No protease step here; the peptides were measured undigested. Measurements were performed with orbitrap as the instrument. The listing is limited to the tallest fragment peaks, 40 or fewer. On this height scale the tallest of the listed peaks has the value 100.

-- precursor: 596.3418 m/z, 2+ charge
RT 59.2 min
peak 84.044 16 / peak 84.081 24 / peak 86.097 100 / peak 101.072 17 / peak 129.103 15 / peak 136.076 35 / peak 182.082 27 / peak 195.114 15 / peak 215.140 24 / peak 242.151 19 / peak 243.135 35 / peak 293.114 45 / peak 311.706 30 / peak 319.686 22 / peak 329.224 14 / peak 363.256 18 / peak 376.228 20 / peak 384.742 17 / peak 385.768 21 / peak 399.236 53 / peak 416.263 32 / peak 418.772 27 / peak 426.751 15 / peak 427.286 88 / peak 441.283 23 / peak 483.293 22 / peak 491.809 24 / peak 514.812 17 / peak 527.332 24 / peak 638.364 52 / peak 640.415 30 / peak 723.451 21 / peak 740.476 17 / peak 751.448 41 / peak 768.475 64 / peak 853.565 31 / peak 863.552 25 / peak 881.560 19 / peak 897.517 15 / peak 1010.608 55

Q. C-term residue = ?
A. That is tyrosine (Y).

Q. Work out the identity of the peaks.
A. 84.044 -> immonium E-H2O, 84.081 -> immonium K-NH3, 86.097 -> immonium L/I, 101.072 -> immonium Q, 136.076 -> immonium Y, 182.082 -> y1, 215.140 -> int. LE-CO, 242.151 -> int. LQ, 243.135 -> int. LE, 293.114 -> y2-H2O, 311.706 -> b5-H2O 2+, 376.228 -> b6-NH3 2+, 384.742 -> b6 2+, 399.236 -> b3, 441.283 -> b7 2+, 527.332 -> b4, 640.415 -> b5, 740.476 -> a6, 751.448 -> b6-NH3, 768.475 -> b6, 853.565 -> a7, 863.552 -> b7-H2O, 881.560 -> b7, 1010.608 -> b8

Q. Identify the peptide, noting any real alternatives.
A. RLEKLQLEY
Certainty: high